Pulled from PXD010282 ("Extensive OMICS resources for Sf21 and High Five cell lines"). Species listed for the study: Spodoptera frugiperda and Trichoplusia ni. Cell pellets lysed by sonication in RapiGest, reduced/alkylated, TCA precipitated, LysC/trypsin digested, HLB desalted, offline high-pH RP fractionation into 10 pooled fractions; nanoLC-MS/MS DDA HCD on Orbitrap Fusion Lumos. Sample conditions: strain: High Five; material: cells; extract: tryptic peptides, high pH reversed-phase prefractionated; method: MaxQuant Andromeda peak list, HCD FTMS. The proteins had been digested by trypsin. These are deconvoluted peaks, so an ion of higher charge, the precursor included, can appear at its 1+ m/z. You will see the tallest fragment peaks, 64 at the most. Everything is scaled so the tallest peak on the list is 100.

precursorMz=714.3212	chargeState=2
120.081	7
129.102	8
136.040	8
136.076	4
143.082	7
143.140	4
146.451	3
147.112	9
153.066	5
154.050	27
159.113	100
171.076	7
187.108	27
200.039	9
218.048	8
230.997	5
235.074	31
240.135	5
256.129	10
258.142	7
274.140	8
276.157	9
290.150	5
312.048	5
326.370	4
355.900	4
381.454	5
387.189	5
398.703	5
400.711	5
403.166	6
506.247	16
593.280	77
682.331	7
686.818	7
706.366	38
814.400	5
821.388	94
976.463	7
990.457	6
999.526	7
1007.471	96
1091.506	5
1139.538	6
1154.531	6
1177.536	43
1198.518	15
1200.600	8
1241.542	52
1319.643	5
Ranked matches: {"SVSM[+15.9949]WDISTEEK": "99%"}
Chemical formula: C60H94N14O24S | Precursor error: -0.5 ppm | Intensity explained: 75% | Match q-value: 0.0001 | From protein: U3 small nucleolar RNA-associated protein 15 homolog (LOC113503517, A0A7E5WMH5) | Location: 149-160 | Precursor neutral mass: 1426.628 Da
Ion assignments: 129.10 = y1-H2O, 147.11 = y1, 159.11 = a2, 187.11 = b2, 235.07 = internal SM[+15.9949], 256.13 = b3-H2O, 258.14 = y2-H2O, 274.14 = b3, 276.16 = y2, 387.19 = y3-H2O, 403.17 = b4-H2O, 506.25 = y4, 593.28 = y5, 706.37 = y6, 821.39 = y7, 990.46 = y8-NH3, 1007.47 = y8, 1177.54 = y10-CH4SO, 1241.54 = y10